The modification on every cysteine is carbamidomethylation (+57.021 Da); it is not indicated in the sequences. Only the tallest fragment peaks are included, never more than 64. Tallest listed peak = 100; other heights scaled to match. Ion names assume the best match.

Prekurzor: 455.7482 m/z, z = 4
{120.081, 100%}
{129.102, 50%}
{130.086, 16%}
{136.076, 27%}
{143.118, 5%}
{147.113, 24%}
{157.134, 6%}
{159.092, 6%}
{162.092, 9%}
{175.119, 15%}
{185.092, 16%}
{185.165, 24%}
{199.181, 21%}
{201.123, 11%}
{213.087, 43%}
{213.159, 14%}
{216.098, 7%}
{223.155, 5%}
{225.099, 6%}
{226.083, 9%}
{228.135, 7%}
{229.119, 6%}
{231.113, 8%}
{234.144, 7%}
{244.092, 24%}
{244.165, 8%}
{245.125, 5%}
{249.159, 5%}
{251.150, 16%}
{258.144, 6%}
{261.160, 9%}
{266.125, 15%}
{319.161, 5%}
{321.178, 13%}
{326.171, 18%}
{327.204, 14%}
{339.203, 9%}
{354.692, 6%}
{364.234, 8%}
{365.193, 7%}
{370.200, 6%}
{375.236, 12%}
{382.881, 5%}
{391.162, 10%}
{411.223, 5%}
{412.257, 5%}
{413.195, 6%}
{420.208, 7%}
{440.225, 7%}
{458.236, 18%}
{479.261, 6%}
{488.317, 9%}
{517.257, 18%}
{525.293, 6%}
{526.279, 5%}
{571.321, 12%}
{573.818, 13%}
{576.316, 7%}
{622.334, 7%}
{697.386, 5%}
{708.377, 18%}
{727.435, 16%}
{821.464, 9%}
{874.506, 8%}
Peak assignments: y1 147.113 | y2 234.144 | y3 321.178 | y4 458.236 | y5 571.321 | y6 708.377 | y6++ 354.692 | y7 821.464 | y9++ 525.293 | y10++ 573.818 | y10+++ 382.881 | b2 213.159 | b3 327.204 | y1-H2O 129.102 | y1-NH3 130.086 | y4-H2O 440.225 | a2 185.165 | PDI internal 326.171 | IIH internal 364.234 | NEF internal 391.162 | DIIH internal 479.261 | PDIIH internal 576.316 | immonium F 120.081
First choice: VINEFAPDIIHLHSSK (0.99)
Intensity explained: 49%; Cleavages seen: 11 of 15; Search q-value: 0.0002; Source protein: Glycosyl transferase, group 1 family protein (TDE_1438, Q73MR9); Location: 78-93; Neutral mass: 1818.964 Da

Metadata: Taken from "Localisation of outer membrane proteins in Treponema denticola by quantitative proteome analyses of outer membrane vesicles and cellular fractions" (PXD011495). The material is from Treponema denticola ATCC 35405. Experimental condition: strain: ATCC 35405. The proteins underwent trypsin digestion. Mass spectrometer: Q Exactive.